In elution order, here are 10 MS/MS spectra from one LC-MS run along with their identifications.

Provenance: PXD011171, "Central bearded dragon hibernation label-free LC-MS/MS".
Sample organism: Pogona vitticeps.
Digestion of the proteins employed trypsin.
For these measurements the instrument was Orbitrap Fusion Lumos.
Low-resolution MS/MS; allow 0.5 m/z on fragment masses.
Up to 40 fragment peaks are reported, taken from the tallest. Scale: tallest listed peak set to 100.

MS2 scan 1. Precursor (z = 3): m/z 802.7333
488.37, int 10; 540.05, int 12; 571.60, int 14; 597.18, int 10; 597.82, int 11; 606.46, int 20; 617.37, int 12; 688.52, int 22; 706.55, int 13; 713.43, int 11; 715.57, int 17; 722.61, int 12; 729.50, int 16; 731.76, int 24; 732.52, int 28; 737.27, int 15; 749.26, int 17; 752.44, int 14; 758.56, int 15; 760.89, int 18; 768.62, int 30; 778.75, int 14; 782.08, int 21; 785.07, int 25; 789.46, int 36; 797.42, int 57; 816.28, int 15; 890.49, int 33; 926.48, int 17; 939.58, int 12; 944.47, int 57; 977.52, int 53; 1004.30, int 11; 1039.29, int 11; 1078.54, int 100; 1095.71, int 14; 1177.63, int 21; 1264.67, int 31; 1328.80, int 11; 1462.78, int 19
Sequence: SQNAKEASQPTSVTSTTAEAGGKR (99%)
Mods: none | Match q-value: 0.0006 | Protein: Plakophilin-2 (PKP2, A0ABM5GEE1)
Labelled peaks: y5 at 488.37; y11++ at 540.05; b12-H2O++ at 606.46; y6 at 617.37; y7 at 688.52; b14-H2O++ at 706.55; b14++ at 715.57; b7 at 729.50; y8 at 789.46; b8 at 816.28; y9 at 890.49; b9-H2O at 926.48; y19++ at 939.58; b9 at 944.47; y10 at 977.52; y21++ at 1039.29; y11 at 1078.54; y12 at 1177.63; y13 at 1264.67; b13 at 1328.80; y15 at 1462.78

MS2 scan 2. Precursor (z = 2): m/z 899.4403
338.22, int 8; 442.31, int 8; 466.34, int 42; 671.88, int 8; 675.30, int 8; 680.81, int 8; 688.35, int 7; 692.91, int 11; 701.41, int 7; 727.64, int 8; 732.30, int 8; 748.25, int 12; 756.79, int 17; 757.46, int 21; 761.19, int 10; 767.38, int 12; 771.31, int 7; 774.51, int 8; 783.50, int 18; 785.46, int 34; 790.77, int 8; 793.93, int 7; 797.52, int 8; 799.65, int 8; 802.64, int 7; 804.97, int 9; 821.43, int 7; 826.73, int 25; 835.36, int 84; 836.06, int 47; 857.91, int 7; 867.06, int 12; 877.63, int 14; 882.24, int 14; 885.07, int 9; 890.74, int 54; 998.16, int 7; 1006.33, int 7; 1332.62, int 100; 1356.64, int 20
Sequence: GLDRPSSSASTASDYRK (90%)
Mods: none | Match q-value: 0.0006 | Protein: Sorbin and SH3 domain-containing protein 2 isoform X1 (SORBS2, A0ABM5GIG9)
Labelled peaks: b4 at 442.31; y3 at 466.34; y14++ at 756.79; b8-NH3 at 783.50; b16++ at 826.73; parent-H2O++ at 890.74; b14 at 1332.62; y13 at 1356.64

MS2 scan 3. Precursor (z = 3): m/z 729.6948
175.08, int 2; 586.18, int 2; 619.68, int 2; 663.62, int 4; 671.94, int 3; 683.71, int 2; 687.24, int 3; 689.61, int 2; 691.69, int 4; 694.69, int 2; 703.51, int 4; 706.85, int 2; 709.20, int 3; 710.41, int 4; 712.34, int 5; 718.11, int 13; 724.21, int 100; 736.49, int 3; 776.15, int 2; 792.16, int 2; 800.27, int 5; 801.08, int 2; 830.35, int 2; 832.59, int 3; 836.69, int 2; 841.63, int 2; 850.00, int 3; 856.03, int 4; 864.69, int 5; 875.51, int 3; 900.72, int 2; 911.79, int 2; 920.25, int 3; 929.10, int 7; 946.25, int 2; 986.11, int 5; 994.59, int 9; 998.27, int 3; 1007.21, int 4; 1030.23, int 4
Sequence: QAMEQQQQQRQETLERR (99%)
Mods: none | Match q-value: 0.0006 | Protein: Ena/VASP-like protein (EVL, A0ABM5FBH6)
Labelled peaks: y1 at 175.08; y11++ at 736.49; y15++ at 994.59; b16++ at 1007.21; y16++ at 1030.23

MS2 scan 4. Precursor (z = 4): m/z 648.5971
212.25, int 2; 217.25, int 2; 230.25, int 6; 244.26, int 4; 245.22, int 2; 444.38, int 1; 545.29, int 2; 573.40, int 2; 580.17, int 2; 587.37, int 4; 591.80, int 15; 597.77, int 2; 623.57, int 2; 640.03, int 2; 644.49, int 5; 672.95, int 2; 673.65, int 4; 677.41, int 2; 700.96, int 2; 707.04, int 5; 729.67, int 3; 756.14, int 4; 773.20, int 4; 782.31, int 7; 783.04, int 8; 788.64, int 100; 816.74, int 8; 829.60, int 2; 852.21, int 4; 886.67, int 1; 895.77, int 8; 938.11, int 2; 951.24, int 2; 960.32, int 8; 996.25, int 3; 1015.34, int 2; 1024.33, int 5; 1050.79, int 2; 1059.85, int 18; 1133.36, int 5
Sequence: TKPFAQESASSLGKQSDKETVKPK (99%)
Mods: none | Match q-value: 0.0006 | Protein: Ankyrin-3 isoform X1 (ANK3, A0ABM5G0R0)
Labelled peaks: b2-H2O at 212.25; b2 at 230.25; y2 at 244.26; b5 at 545.29; y17-H2O+++ or y17-NH3+++ at 591.80; y12++ at 672.95; y20+++ at 707.04; y13++ at 729.67; y21+++ at 756.14; y14++ at 773.20; y15++ at 816.74; y7 at 829.60; y16++ at 852.21; y17++ at 895.77; y18++ at 960.32; y19++ at 1024.33; y20-H2O++ at 1050.79; y20++ at 1059.85; y21++ at 1133.36

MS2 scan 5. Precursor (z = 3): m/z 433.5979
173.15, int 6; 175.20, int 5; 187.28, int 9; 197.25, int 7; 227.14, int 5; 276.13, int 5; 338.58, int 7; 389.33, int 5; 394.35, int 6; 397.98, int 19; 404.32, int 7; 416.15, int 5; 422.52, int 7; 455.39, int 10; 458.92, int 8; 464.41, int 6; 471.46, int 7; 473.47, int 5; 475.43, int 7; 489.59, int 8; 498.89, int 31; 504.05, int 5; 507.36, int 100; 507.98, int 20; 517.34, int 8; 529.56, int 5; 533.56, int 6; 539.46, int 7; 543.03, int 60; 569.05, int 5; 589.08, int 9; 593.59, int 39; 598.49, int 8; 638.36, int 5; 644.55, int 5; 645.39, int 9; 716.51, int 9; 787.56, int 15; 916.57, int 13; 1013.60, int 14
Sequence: ITAPEAAKKITR (99%)
Mods: none | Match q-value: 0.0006 | Protein: Coagulation factor IX (LOC110084962, A0A6J0UI04)
Labelled peaks: y1 at 175.20; a2 at 187.28; y2 at 276.13; y3 at 389.33; y7++ at 394.35; y8++ at 458.92; y9++ at 507.36; y4 at 517.34; y10++ at 543.03; y11++ at 593.59; y5 at 645.39; y6 at 716.51; y7 at 787.56; y8 at 916.57; y9 at 1013.60

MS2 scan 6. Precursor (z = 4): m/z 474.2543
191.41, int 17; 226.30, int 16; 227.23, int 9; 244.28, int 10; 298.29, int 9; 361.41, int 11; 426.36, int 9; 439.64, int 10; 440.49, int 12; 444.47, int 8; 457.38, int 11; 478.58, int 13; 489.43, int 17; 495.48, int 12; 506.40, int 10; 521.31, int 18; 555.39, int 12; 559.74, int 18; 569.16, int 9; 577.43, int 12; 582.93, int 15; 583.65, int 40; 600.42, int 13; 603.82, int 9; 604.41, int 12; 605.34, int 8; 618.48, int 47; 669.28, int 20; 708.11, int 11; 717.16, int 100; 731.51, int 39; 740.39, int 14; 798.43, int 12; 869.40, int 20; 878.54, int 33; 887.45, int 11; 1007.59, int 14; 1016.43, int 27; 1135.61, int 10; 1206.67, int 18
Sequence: FADKPEAGAEFIEKTLK (99%)
Mods: none | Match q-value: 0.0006 | Protein: 3-hydroxyacyl-CoA dehydrogenase (HADH, A0A6J0TYF5)
Labelled peaks: y3 at 361.41; b9++ at 444.47; y13+++ at 478.58; y4 at 489.43; y8-H2O++ at 495.48; y14+++ at 521.31; y5-H2O at 600.42; y11++ at 603.82; y5 at 618.48; y13-H2O++ at 708.11; y13++ at 717.16; y6 at 731.51; b8-H2O at 798.43; b9-H2O at 869.40; y7 at 878.54; b9 at 887.45; y8 at 1007.59; b10 at 1016.43; y10 at 1135.61; y11 at 1206.67

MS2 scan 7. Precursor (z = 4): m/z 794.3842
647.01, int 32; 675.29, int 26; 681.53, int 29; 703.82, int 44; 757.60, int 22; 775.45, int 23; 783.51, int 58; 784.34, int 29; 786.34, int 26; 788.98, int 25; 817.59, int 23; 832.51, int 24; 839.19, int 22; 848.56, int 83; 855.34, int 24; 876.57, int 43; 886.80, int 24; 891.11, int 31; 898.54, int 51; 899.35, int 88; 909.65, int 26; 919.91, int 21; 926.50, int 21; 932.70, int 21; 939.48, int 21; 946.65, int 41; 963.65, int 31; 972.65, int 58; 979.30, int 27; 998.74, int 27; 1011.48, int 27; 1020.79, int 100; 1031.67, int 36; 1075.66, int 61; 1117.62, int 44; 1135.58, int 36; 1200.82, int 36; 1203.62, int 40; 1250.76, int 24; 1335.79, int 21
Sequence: EGVYVKVGSTDPFTEC[Carbamidomethyl]LTEATSPNNRFR (90%)
Mods: carbamidomethylation on C16 | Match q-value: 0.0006 | Protein: Alpha-sarcoglycan (SGCA, A0A6J0TQE4)
Labelled peaks: y11++ at 647.01; b7 at 775.45; y13++ at 783.51; y6-NH3 at 786.34; b8 at 832.51; y23+++ or b16-H2O++ at 876.57; y15++ at 898.54; y24+++ at 909.65; y17-H2O++ at 1011.48; y17++ at 1020.79; b11 at 1135.58; y21++ at 1200.82

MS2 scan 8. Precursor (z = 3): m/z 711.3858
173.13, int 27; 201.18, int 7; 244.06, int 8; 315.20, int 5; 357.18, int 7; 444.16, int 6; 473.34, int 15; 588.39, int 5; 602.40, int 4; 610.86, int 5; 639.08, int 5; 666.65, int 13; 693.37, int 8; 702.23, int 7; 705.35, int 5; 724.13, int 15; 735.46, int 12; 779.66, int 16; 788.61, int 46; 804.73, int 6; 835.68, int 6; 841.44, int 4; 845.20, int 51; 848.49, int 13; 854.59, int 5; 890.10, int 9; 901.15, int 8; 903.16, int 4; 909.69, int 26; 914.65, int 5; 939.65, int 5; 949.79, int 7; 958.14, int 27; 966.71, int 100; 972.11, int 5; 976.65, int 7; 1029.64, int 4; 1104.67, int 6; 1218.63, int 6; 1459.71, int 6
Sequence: SINEIEDLNQKIFDLRGK (99%)
Mods: none | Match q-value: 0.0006 | Protein: Troponin I, cardiac muscle (TNNI3, A0ABM5EI20)
Labelled peaks: a2 at 173.13; b2 at 201.18; b3 at 315.20; b4 at 444.16; y4 at 473.34; y5 at 588.39; y11++ at 666.65; parent-H2O+++ at 705.35; y12++ at 724.13; y6 at 735.46; y13-H2O++ at 779.66; y13++ at 788.61; y14++ at 845.20; y7 at 848.49; y15++ at 909.69; b8 at 914.65; y16++ at 966.71; y8 at 976.65; y9 at 1104.67; y10 at 1218.63

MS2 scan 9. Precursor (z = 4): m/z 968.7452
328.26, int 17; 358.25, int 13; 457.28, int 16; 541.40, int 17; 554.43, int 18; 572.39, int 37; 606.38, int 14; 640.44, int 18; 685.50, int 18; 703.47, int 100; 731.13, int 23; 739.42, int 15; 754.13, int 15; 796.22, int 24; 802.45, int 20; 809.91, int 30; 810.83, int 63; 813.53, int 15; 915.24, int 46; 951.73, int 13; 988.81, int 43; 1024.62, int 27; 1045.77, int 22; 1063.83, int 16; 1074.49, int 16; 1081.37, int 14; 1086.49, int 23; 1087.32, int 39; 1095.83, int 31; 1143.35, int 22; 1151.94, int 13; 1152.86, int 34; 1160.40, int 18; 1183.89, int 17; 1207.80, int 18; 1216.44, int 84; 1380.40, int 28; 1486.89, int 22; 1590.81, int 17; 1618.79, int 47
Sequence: SFNRTPKGWTSENIPIM[Oxidation]ITIQPTEVNVVPETEDL (90%)
Mods: oxidation on M17 | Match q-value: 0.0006 | Protein: Myozenin-2 (MYOZ2, A0A6J0STT9)
Labelled peaks: y3-H2O at 358.25; y5 or b5 at 606.38; b6-H2O or y6-H2O at 685.50; y6 or b6 at 703.47; b19+++ at 731.13; y7 at 802.45; b14++ at 809.91; b7-H2O at 813.53; b16++ at 915.24; b17++ at 988.81; b27+++ at 1024.62; b9 at 1074.49; b19++ at 1095.83; b20-H2O++ at 1143.35; b20++ at 1151.94; b21++ at 1216.44; a14 at 1590.81; b14 at 1618.79

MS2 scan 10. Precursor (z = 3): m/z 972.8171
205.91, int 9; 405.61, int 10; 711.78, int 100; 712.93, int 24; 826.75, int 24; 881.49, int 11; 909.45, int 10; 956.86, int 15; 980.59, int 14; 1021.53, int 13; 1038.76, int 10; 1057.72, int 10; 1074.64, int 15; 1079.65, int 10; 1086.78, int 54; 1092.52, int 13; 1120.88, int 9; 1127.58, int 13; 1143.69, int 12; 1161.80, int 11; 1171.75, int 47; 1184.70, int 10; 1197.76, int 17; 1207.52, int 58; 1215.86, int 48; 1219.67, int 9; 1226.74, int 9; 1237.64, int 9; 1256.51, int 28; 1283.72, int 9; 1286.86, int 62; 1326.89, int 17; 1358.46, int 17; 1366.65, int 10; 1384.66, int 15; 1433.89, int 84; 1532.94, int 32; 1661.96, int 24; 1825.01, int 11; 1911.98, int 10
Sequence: TVGM[Oxidation]VAGDEESYEVFAEIFDPVIKVR (99%)
Mods: oxidation on M4 | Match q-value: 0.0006 | Protein: Creatine kinase S-type, mitochondrial (CKMT2, A0A6J0TID5)
Labelled peaks: y6 at 711.78; y6 isotope at 712.93; y7 at 826.75; y16++ at 956.86; y17++ at 1021.53; y9 at 1086.78; b11 at 1092.52; y20++ at 1171.75; y10-H2O at 1197.76; y21++ at 1207.52; y10 at 1215.86; b12-H2O at 1237.64; y22++ at 1256.51; y11 at 1286.86; b13-H2O at 1366.65; b13 at 1384.66; y12 at 1433.89; y13 at 1532.94; y14 at 1661.96; y15 at 1825.01; y16 at 1911.98